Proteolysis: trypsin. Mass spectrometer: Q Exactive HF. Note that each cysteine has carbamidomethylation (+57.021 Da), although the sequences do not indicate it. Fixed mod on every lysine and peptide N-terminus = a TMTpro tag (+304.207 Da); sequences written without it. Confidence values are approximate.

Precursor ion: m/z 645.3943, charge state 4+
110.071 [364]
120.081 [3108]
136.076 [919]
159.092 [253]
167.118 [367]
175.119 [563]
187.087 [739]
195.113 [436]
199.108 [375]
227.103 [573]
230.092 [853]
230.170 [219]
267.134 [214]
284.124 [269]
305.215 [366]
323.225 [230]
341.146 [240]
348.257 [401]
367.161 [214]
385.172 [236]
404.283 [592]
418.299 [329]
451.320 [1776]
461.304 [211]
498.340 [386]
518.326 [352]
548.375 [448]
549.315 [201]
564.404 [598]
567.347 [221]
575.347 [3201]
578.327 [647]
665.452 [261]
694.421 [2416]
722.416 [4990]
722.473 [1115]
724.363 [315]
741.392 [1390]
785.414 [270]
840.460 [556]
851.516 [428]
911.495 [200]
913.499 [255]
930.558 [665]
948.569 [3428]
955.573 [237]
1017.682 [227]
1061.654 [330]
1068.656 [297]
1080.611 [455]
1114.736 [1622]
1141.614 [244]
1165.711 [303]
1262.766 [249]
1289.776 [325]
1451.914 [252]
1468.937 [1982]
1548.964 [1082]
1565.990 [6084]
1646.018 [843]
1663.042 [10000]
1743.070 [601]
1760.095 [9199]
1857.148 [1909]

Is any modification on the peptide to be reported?
Negative.

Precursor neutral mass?
That works out to 2577.548 Da: (m/z − 1.00728) × 4.

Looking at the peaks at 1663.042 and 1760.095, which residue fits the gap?
Here the gap is 97.053, a match for proline (P) with its residue mass of 97.053.

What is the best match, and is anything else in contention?
VGGGFPPPPPTRPPPVLLPLLR (0.99)

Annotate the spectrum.
120.081 (F immonium), 167.118 (PP-28 internal), 175.119 (y1), 195.113 (PP internal), 199.108 (PT internal), 305.215 (whole tag), 404.283 (b1), 461.304 (b2), 498.340 (y4), 518.326 (b3), 549.315 (PPPTR internal), 575.347 (b4), 694.421 (a5), 722.416 (b5), 1017.682 (y9), 1114.736 (y10), 1289.776 (parent^2), 1451.914 (y13-17), 1468.937 (y13), 1548.964 (y14-17), 1565.990 (y14), 1646.018 (y15-17), 1663.042 (y15), 1743.070 (y16-17), 1760.095 (y16), 1857.148 (y17)